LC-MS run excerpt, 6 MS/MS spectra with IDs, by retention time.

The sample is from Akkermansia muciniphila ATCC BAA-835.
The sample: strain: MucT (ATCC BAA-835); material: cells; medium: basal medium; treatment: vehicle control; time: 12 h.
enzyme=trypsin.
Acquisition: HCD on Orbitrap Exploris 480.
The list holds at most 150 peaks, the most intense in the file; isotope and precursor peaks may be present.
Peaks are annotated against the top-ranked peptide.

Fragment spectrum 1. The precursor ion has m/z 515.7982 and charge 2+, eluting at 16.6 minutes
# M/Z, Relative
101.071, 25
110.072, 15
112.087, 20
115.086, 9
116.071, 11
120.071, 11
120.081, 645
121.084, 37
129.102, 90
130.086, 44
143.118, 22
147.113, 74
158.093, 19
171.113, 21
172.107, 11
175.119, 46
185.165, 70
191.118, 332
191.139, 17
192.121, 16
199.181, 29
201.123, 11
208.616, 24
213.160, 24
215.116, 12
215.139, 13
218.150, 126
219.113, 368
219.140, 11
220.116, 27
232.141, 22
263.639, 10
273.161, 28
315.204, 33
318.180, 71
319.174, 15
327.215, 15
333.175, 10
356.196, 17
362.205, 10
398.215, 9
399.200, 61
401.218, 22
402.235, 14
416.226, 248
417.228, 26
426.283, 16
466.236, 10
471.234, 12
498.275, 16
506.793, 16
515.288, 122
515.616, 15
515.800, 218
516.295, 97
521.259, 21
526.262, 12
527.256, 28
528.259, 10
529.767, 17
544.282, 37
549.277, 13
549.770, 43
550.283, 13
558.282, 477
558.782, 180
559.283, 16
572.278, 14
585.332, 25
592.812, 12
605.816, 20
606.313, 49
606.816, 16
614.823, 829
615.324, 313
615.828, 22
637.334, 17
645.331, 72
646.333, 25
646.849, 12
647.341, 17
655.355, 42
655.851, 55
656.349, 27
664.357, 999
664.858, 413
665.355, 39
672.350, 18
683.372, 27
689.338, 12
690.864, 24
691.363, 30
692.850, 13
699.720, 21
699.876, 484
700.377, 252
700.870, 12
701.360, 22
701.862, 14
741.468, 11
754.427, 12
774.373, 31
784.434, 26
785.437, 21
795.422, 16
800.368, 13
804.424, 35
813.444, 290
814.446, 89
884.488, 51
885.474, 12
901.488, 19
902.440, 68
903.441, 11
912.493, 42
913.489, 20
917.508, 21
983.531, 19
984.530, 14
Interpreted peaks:
147.113,y1 +K
218.150,y2 +A
333.175,y3 +D
917.508,y8
215.139,b2 +LT
585.332,b5 +VRD
813.444,b7 +LD
884.488,b8 +A
129.102,y1-H2O
130.086,y1-NH3
201.123,y2-NH3
795.422,b7-H2O
398.215,b7-H2O^2+
506.793,parent-H2O^2+
515.800,parent^2+
112.087,imm(R-NH3)
814.446,b7 13C
Top candidate: LTVRDLDAK (high, 90%)
PTMs: none
Chemical formula: C44H79N13O15
Theoretical neutral mass: 1029.5819 Da
Mass error: -0.0 ppm
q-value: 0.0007
Protein's organism: Akkermansia muciniphila
Likely co-fragmented peptide: FAVIGRQETQPSGR, charge 3, m/z 515.94; its peaks: y1 175.119, b2 219.113, y2 232.141, b3 318.180, y3 319.174, y4 416.226, y5 544.282, y6 645.331, y7 774.373, b8 901.488

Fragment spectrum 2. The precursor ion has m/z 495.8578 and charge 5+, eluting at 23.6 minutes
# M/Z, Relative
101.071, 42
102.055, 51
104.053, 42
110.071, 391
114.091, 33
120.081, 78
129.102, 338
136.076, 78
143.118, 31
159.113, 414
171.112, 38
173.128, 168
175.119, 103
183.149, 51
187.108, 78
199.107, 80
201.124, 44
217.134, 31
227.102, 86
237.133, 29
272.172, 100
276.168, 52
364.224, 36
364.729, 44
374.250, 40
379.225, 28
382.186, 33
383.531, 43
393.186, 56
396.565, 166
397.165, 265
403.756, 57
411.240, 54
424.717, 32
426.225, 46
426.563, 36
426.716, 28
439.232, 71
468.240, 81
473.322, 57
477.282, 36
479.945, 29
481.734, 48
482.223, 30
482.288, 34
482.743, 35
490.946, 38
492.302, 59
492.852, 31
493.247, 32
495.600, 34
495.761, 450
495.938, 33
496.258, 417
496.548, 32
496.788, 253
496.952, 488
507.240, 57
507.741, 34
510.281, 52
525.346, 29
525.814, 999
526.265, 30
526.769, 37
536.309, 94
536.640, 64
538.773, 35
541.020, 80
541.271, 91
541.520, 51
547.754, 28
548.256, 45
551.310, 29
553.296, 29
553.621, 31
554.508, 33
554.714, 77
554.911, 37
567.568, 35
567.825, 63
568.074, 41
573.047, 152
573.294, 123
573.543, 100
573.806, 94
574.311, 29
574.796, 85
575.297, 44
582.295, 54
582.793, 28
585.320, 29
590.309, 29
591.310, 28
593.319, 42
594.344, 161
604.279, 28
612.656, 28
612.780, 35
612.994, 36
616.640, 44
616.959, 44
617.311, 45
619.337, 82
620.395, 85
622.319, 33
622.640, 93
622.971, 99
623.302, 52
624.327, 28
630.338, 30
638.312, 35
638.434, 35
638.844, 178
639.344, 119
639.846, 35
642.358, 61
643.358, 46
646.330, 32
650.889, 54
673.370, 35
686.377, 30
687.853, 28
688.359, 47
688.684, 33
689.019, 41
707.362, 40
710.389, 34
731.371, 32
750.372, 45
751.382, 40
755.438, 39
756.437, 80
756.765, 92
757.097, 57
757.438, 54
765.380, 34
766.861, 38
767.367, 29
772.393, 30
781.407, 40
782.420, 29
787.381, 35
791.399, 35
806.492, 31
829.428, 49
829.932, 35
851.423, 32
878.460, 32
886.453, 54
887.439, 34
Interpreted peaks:
374.250,y3 +ARK
473.322,y4 +V
620.395,y5 +F
379.225,y6^2+ +H
590.309,y10^2+
638.844,y11^2+ +P
426.225,y11^3+
707.362,y12^2+ +H
829.428,y14^2+ +PF
553.296,y14^3+
886.453,y15^2+ +N
688.359,y17^3+ +YK
731.371,y18^3+ +E
187.108,b2 +SV
129.102,y1-H2O
630.338,y11-NH3^2+
772.393,y13-NH3^2+
159.113,a2
382.186,internal PFH
102.055,imm(E)
110.071,imm(H)
120.081,imm(F)
136.076,imm(Y)
426.563,y11^3+ 13C
639.344,y11^2+ 13C
639.846,y11^2+ 13C2
829.932,y14^2+ 13C
Top candidate: SVPEYKNPFHPSTYAHFVARK (very high, 99%)
PTMs: none
Chemical formula: C116H167N31O30
Theoretical neutral mass: 2474.2495 Da
Mass error: +1.3 ppm
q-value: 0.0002
Protein's organism: Akkermansia muciniphila

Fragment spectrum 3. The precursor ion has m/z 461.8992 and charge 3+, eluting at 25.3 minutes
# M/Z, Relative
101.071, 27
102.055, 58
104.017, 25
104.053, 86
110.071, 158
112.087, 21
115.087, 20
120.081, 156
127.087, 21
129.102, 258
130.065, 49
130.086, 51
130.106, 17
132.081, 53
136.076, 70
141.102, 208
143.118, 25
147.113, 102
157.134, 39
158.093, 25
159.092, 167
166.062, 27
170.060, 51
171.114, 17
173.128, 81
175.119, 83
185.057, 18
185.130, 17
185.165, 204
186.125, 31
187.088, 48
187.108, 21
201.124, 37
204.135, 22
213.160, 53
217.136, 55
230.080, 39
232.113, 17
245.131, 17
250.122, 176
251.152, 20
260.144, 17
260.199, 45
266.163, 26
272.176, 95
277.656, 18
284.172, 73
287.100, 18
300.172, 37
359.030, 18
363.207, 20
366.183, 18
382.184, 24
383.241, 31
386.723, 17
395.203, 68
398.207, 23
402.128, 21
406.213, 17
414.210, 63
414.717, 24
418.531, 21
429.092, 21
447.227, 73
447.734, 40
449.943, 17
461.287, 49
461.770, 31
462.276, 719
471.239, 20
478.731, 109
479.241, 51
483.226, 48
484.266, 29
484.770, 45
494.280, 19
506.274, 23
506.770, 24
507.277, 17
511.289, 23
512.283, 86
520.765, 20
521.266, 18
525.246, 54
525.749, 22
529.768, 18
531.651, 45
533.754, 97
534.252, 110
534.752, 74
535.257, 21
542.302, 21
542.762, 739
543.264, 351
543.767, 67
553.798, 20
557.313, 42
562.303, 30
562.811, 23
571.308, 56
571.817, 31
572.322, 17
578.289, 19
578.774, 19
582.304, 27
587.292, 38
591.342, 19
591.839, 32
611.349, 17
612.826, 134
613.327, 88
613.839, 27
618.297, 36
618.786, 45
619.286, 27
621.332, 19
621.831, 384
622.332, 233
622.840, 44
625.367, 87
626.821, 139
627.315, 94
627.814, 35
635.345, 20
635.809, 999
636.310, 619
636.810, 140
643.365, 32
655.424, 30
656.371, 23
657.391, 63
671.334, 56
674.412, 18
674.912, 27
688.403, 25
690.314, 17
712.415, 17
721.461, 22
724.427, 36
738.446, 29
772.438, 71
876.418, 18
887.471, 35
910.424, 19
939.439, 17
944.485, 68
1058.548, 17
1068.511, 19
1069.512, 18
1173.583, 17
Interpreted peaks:
175.119,y1 +R
395.203,y3 +GY
414.210,y6^2+ +RFE
478.731,y7^2+ +E
542.762,y8^2+ +Q
635.809,y9^2+ +W
300.172,b2 +LW
158.093,y1-NH3
939.439,y7-NH3
533.754,y8-H2O^2+
534.252,y8-NH3^2+
272.176,a2
101.071,imm(Q)
102.055,imm(E)
112.087,imm(R-NH3)
120.081,imm(F)
136.076,imm(Y)
159.092,imm(W)
534.752,y8-NH3^2+ 13C
535.257,y8-NH3^2+ 13C2
543.264,y8^2+ 13C
543.767,y8^2+ 13C2
636.310,y9^2+ 13C
636.810,y9^2+ 13C2
Top candidate: LWQERFEGYR (very high, 99%)
PTMs: none
Chemical formula: C64H90N18O17
Theoretical neutral mass: 1382.6731 Da
Mass error: +1.9 ppm
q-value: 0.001
Protein's organism: Akkermansia muciniphila

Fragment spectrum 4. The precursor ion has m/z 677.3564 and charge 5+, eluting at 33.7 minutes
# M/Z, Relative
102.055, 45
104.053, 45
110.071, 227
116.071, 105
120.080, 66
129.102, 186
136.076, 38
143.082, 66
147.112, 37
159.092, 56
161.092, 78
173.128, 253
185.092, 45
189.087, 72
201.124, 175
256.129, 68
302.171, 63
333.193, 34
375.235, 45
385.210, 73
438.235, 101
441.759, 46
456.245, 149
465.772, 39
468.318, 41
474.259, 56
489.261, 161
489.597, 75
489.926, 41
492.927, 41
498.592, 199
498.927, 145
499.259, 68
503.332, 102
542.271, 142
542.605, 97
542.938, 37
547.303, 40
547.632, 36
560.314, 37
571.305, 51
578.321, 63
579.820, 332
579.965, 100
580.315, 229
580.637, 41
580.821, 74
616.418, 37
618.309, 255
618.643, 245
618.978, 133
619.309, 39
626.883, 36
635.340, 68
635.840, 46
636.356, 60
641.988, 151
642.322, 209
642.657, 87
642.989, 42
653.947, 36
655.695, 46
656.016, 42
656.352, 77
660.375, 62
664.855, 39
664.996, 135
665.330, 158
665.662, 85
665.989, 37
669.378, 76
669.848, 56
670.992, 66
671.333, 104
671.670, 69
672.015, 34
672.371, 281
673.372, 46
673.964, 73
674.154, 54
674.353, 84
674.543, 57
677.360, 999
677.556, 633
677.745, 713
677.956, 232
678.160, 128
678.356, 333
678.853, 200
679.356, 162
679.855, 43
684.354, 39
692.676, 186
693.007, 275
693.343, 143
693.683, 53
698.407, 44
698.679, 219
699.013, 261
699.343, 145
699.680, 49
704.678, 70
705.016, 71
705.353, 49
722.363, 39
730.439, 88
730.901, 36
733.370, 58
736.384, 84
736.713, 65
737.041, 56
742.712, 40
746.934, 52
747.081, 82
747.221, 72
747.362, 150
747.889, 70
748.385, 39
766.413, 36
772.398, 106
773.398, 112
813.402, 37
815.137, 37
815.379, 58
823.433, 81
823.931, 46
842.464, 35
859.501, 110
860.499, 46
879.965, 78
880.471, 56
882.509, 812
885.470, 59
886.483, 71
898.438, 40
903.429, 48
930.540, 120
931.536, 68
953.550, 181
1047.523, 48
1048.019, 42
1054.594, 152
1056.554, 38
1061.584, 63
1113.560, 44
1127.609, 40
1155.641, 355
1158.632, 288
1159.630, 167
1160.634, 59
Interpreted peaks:
375.235,y3 +LSR
503.332,y4 +K
616.418,y5 +L
859.501,y7 +EN
930.540,y8 +A
465.772,y8^2+
1061.584,y9 +M
1158.632,y10 +P
579.820,y10^2+
636.356,y11^2+ +L
823.433,y15^2+
879.965,y16^2+ +L
1155.641,b10
578.321,b10^2+
635.340,b11^2+ +N
498.592,b13^3+ +SH
542.271,b14^3+ +M
579.965,b15^3+ +L
618.309,b16^3+ +D
641.988,b17^3+ +A
670.992,b18^3+ +S
704.678,b19^3+ +T
842.464,y7-NH3
571.305,y10-NH3^2+
120.080,b2-NH3^2+
669.848,b12-H2O^2+
1047.523,b19-H2O^2+
302.171,internal STL
102.055,imm(E)
104.053,imm(M)
110.071,imm(H)
498.927,b13^3+ 13C
499.259,b13^3+ 13C2
542.605,b14^3+ 13C
542.938,b14^3+ 13C2
618.643,b16^3+ 13C
618.978,b16^3+ 13C2
619.309,b16^3+ 13C3
635.840,b11^2+ 13C
642.322,b17^3+ 13C
642.657,b17^3+ 13C2
642.989,b17^3+ 13C3
671.333,b18^3+ 13C
671.670,b18^3+ 13C2
705.016,b19^3+ 13C
705.353,b19^3+ 13C2
823.931,y15^2+ 13C
860.499,y7 13C
880.471,y16^2+ 13C
931.536,y8 13C
1048.019,b19-H2O^2+ 13C
1159.630,y10 13C
1160.634,y10 13C2
Top candidate: RVERGEAPLFNSHMLDASTLPMAENLKLSR (very high, 99%)
PTMs: none
Chemical formula: C145H240N44O45S2
Theoretical neutral mass: 3381.7286 Da
Mass error: +5.0 ppm
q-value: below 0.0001
Protein's organism: Akkermansia muciniphila

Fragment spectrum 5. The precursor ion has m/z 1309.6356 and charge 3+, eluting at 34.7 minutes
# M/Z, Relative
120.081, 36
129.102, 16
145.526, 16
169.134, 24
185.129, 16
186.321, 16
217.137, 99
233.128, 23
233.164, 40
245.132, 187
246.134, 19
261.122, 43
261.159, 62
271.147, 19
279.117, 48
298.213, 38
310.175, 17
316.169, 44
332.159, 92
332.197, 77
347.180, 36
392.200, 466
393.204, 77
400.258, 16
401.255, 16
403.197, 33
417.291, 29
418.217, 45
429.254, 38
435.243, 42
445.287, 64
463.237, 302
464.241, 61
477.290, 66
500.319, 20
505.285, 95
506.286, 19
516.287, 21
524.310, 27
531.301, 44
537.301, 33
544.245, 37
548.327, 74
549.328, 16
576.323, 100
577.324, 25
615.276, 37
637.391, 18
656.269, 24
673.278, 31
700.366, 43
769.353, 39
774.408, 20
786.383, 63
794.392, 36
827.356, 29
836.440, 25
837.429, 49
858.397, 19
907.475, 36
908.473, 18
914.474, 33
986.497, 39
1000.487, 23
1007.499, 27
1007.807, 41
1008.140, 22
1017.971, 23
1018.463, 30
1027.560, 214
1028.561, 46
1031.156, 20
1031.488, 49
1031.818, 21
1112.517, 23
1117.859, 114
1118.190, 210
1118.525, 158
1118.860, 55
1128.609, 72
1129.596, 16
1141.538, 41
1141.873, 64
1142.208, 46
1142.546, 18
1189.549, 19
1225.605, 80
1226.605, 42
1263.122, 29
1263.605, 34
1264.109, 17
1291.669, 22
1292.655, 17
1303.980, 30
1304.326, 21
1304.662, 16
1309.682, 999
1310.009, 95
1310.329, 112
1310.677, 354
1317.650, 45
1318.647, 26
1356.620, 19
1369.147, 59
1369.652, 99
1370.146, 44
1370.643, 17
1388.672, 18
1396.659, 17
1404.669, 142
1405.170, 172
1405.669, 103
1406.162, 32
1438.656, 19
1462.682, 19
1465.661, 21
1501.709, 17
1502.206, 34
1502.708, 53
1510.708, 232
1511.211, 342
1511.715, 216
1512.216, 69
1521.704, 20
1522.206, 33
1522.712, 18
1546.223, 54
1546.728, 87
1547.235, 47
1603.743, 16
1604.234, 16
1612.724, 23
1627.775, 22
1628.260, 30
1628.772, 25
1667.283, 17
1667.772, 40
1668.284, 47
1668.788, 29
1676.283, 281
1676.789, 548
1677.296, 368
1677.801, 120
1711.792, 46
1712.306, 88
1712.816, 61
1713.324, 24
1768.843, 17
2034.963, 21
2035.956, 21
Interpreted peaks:
310.175,y2 +YK
537.301,y4 +NI
700.366,y5 +Y
837.429,y6 +H
1000.487,y7 +Y
1225.605,y9 +PQ
1388.672,y10 +Y
2034.963,y17
1017.971,y17^2+
1263.122,y21^2+
1369.147,y23^2+ +PD
1404.669,y24^2+ +A
1510.708,y26^2+ +PD
1546.223,y27^2+ +A
1627.775,y28^2+ +Y
1676.283,y29^2+ +P
1711.792,y30^2+ +A
245.132,b2 +IM
392.200,b3 +F
505.285,b4 +L
576.323,b5 +A
836.440,b7 +PY
907.475,b8 +A
129.102,y1-H2O
1501.709,y26-H2O^2+
1667.283,y29-H2O^2+
1667.772,y29-NH3^2+
986.497,b9-H2O
217.137,a2
477.290,a4
548.327,a5
1303.980,parent-NH3^3+
185.129,internal LA
233.128,internal PY-CO
233.164,internal FL-CO
261.122,internal PY
261.159,internal FL
279.117,internal MF
332.159,internal APY
332.197,internal FLA
403.197,internal APYA
463.237,internal MFLA
615.276,internal PYAPDA
120.081,imm(F)
246.134,b2 13C
393.204,b3 13C
464.241,internal MFLA 13C
506.286,b4 13C
549.328,a5 13C
577.324,b5 13C
908.473,b8 13C
1226.605,y9 13C
1304.326,parent-NH3^3+ 13C
1304.662,parent-NH3^3+ 13C2
1369.652,y23^2+ 13C
1370.146,y23^2+ 13C2
1370.643,y23^2+ 13C3
1405.170,y24^2+ 13C
1405.669,y24^2+ 13C2
1406.162,y24^2+ 13C3
1502.206,y26-H2O^2+ 13C
1502.708,y26-H2O^2+ 13C2
1511.211,y26^2+ 13C
1511.715,y26^2+ 13C2
1512.216,y26^2+ 13C3
1546.728,y27^2+ 13C
1547.235,y27^2+ 13C2
1668.284,y29-NH3^2+ 13C
1668.788,y29-NH3^2+ 13C2
1676.789,y29^2+ 13C
1677.296,y29^2+ 13C2
1677.801,y29^2+ 13C3
1712.306,y30^2+ 13C
1712.816,y30^2+ 13C2
1713.324,y30^2+ 13C3
2035.956,y17 13C
Top candidate: IMFLAPYAPDAPDFSKKPYTGNGGYPQYHYNIYK (very high, 99%)
PTMs: none
Chemical formula: C187H260N42O50S
Theoretical neutral mass: 3925.8814 Da
Mass error: +0.9 ppm
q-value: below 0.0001
Protein's organism: Akkermansia muciniphila

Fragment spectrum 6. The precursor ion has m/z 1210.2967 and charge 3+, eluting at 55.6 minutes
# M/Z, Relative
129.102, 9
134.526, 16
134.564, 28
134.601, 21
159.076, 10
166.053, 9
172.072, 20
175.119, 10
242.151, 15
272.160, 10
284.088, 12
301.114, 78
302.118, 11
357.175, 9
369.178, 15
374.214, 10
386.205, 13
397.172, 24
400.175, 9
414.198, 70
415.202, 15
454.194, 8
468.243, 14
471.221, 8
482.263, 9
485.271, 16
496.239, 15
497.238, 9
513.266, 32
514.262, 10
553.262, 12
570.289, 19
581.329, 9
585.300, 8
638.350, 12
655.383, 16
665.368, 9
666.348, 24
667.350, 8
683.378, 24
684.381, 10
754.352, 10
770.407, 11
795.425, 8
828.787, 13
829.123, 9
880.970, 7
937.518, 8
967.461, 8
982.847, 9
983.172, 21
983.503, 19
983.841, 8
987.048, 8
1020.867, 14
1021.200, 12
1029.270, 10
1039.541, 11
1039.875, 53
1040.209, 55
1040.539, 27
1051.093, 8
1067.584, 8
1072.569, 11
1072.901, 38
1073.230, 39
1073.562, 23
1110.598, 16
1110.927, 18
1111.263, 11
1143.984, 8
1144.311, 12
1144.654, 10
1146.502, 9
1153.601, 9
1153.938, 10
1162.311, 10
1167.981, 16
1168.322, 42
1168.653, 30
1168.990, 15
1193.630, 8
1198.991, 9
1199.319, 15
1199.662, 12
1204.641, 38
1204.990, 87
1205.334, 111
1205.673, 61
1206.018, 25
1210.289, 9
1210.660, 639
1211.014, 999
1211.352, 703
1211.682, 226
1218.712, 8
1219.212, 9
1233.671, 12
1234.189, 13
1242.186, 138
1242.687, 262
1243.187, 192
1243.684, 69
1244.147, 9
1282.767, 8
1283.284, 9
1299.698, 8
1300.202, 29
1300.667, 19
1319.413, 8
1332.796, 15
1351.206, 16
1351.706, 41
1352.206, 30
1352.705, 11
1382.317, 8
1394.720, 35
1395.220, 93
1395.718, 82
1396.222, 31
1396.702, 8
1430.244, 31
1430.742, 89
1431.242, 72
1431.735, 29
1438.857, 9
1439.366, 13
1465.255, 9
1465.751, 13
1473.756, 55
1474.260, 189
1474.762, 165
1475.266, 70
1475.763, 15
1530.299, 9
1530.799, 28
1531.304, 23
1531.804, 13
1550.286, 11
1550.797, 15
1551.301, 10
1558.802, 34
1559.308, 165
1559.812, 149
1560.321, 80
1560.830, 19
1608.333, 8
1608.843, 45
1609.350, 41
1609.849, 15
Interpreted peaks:
175.119,y1 +R
374.214,y3 +QA
1351.706,y11
795.425,y13^2+ +TH
1242.186,y22^2+
1299.698,y23^2+ +D
1351.206,y24^2+ +C
1394.720,y25^2+ +S
1430.244,y26^2+ +A
1473.756,y27^2+ +S
1530.299,y28^2+ +L
1558.802,y29^2+ +G
1608.333,y30^2+ +V
172.072,b2 +GN
301.114,b3 +E
414.198,b4 +L
513.266,b5 +V
570.289,b6 +G
683.378,b7 +L
770.407,b8 +S
1146.502,b12
1233.671,y22-NH3^2+
1465.255,y27-NH3^2+
1550.286,y29-NH3^2+
284.088,b3-NH3
397.172,b4-NH3
496.239,b5-NH3
553.262,b6-NH3
665.368,b7-H2O
666.348,b7-NH3
386.205,a4
485.271,a5
1210.289,parent^3+
272.160,internal LSA
357.175,internal NEL
302.118,b3 13C
415.202,b4 13C
497.238,b5-NH3 13C
667.350,b7-NH3 13C
684.381,b7 13C
1242.687,y22^2+ 13C
1243.187,y22^2+ 13C2
1243.684,y22^2+ 13C3
1352.705,y11 13C
1395.220,y25^2+ 13C
1395.718,y25^2+ 13C2
1396.222,y25^2+ 13C3
1430.742,y26^2+ 13C
1431.242,y26^2+ 13C2
1431.735,y26^2+ 13C3
1465.751,y27-NH3^2+ 13C
1530.799,y28^2+ 13C
1531.304,y28^2+ 13C2
1531.804,y28^2+ 13C3
1550.797,y29-NH3^2+ 13C
1551.301,y29-NH3^2+ 13C2
Top candidate: GNELVGLSASCDPSAQKVLAVTHTMISRFLEQAR (high, 90%)
PTMs: none
Chemical formula: C155H258N46O50S2
Theoretical neutral mass: 3627.8501 Da
Mass error: +5.0 ppm
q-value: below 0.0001
Protein's organism: Akkermansia muciniphila